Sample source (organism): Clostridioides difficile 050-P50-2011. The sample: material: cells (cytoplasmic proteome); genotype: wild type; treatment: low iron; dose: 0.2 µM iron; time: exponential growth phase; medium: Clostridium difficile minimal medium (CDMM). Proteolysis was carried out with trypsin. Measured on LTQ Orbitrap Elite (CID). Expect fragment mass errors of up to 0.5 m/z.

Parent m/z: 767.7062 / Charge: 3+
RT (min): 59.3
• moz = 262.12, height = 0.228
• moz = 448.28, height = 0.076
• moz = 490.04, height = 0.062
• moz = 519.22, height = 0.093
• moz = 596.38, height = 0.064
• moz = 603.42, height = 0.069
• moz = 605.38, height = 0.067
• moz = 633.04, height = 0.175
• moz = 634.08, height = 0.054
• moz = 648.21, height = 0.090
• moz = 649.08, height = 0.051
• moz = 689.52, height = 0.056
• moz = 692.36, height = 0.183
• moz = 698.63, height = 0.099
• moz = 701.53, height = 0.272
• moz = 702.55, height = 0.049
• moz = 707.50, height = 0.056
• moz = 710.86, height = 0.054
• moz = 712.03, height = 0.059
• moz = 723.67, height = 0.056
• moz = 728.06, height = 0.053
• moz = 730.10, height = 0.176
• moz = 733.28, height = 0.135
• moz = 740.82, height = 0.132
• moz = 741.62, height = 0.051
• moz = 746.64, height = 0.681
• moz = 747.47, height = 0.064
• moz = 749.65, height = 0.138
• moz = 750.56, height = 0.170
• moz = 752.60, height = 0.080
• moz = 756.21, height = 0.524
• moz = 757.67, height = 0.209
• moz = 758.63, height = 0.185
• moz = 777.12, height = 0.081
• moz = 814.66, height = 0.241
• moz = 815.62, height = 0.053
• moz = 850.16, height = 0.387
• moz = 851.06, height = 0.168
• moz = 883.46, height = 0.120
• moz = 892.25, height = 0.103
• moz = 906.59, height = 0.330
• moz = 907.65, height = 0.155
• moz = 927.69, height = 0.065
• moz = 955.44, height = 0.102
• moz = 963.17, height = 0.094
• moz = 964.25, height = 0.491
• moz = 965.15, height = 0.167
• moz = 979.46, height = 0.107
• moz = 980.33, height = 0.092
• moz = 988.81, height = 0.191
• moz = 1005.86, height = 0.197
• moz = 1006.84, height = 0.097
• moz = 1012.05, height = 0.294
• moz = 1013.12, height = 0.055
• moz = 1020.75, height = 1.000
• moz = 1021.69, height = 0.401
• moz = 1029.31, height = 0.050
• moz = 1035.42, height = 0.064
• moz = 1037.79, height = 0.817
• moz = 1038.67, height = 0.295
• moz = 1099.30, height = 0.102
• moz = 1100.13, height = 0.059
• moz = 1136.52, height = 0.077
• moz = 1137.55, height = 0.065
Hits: {"NLM[Oxidation]DLAIIHKTEEEEAADSR": 0.99}
PTMs: oxidation on M3 | Molecular formula: C95H157N27O37S | Monoisotopic mass: 2300.0954 Da | Mass error: +0.6 ppm | Bond coverage: 14 of 19 | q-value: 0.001 | Protein: Magnesium-transporting ATPase, P-type 1 (mgtB, A0A9X8RMH2) | Protein positions: 409-428 | Species: Clostridioides difficile | Measured neutral mass: 2300.097 Da | Residues whose order the peaks leave open: L2-M3, D4-L5, S19-R20
Identified fragments: 262.12 (y2), 448.28 (y4), 519.22 (y5), 648.21 (y6), 1035.42 (y9), 1136.52 (y10), 633.04 (y11²⁺), 701.53 (y12²⁺), 814.66 (y14²⁺), 850.16 (y15²⁺), 964.25 (y17²⁺), 730.10 (y19³⁺), 603.42 (b5), 698.63 (b12²⁺), 892.25 (b15²⁺), 927.69 (b16²⁺), 963.17 (b17²⁺), 1020.75 (b18²⁺), 689.52 (b12-H2O²⁺), 692.36 (y18³⁺ or y12-H2O²⁺), 906.59 (y8 or y16²⁺), 1037.79 (b9 or y18²⁺), 1137.55 (y10+i)